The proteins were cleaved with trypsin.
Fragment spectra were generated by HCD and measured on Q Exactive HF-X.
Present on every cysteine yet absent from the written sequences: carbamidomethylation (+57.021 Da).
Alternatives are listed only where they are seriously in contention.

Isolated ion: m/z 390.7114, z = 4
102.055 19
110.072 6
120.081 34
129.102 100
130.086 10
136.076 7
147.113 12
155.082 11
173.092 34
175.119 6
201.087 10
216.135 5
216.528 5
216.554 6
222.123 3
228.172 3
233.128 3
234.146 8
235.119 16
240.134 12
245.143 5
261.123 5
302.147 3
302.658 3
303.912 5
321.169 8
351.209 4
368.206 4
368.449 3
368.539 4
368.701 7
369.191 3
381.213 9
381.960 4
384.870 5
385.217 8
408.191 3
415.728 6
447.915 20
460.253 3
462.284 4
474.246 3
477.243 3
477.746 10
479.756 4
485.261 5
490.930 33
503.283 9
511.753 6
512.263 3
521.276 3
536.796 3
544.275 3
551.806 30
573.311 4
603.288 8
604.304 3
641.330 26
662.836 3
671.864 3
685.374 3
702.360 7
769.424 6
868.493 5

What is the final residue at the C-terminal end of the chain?
Lysine, symbol K.

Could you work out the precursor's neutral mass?
The neutral mass is 1558.816 Da, from (m/z − 1.00728) × 4.

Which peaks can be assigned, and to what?
y1 +K = 147.11, y2 +S = 234.15, y3 +F = 381.21, y4 +Y = 544.28, y5 +P = 641.33, y5++ = 321.17, y6 +K = 769.42, y6++ = 385.22, y7 +V = 868.49, y8++ +H = 503.28, y9++ +P = 551.81, y9+++ = 368.21, b2 +AE = 201.09, b8++ = 460.25, y1-H2O = 129.10, y1-NH3 = 130.09, y2-H2O = 216.14, y11-NH3++ = 671.86, a2 = 173.09, int PYF = 408.19, int KPHV = 462.28, immonium E = 102.06, immonium H = 110.07, immonium F = 120.08, immonium Y = 136.08, y9+++ iso1 = 368.54

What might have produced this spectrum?
AEEKPHVKPYFSK (99%)

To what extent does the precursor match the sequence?
Computed m/z 390.7109, giving +1.4 ppm error.

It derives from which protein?
Myosin light chain kinase, smooth muscle (Mylk, Q6PDN3), residues 1823 to 1835 (shared; other genes: 2).